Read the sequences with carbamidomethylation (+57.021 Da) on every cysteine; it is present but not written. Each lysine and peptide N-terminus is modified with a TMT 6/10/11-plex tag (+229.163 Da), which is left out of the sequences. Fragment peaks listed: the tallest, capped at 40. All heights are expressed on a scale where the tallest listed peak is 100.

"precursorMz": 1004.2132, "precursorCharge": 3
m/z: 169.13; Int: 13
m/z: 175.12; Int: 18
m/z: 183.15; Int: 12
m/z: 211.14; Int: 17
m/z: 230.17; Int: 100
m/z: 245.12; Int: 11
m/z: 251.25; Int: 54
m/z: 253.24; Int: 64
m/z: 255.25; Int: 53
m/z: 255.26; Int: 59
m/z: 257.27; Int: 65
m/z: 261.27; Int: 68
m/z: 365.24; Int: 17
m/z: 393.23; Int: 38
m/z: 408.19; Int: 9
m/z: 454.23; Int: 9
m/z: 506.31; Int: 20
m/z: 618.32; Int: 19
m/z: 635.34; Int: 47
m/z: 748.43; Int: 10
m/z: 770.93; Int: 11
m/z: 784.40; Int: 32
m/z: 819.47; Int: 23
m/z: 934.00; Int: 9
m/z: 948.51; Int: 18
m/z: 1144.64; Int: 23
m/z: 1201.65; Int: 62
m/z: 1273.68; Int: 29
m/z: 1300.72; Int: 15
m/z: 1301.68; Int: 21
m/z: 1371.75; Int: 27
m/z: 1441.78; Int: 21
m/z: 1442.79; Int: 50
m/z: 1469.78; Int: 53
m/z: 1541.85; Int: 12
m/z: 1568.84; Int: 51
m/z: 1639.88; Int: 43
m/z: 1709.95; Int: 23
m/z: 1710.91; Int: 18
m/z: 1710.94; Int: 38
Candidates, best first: {"YLYDKCPAVAAVGPVEALPIYSR": "near certain"}
Theoretical neutral mass: 3009.6403 Da
Precursor mass error: -7.5 ppm
Intensity explained: 69%
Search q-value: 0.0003
From protein: Cadherin EGF LAG seven-pass G-type receptor 1 (MGAL_10B058960, A0A8B6F1B6)
Location: 3161-3183
Measured neutral mass: 3009.618 Da
Stretches of unproven order: Y3-D4, K5-C6, P7-A8, P14-V15, P19-S22
Explained peaks: 175.12 [y1], 183.15 [int. LP-CO], 211.14 [int. LP], 230.17 [intact tag], 245.12 [y2-NH3], 365.24 [a1], 393.23 [b1], 408.19 [y3-NH3], 506.31 [b2], 618.32 [y5-NH3], 635.34 [y5], 748.43 [y6], 784.40 [b4], 819.47 [y7], 934.00 [b13++], 948.51 [y8], 1144.64 [y10], 1201.65 [y11], 1273.68 [a6], 1300.72 [y12], 1301.68 [b6], 1371.75 [y13], 1441.78 [a8], 1442.79 [y14], 1469.78 [b8], 1541.85 [y15], 1568.84 [b9], 1639.88 [b10], 1709.95 [y17], 1710.91 [b11], 1710.94 [y17 isotope]

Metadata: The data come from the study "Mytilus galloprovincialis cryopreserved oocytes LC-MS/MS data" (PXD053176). Species of origin: Mytilus galloprovincialis. Sample conditions: material: oocytes; multiplexed conditions: seawater control, DMSO 1.5 M, ethylene glycol 1.5 M, each cryoprotectant with flash freezing or monitored slow freezing; fraction: 7. Proteolysis was carried out with trypsin. Instrument: LTQ Orbitrap Elite.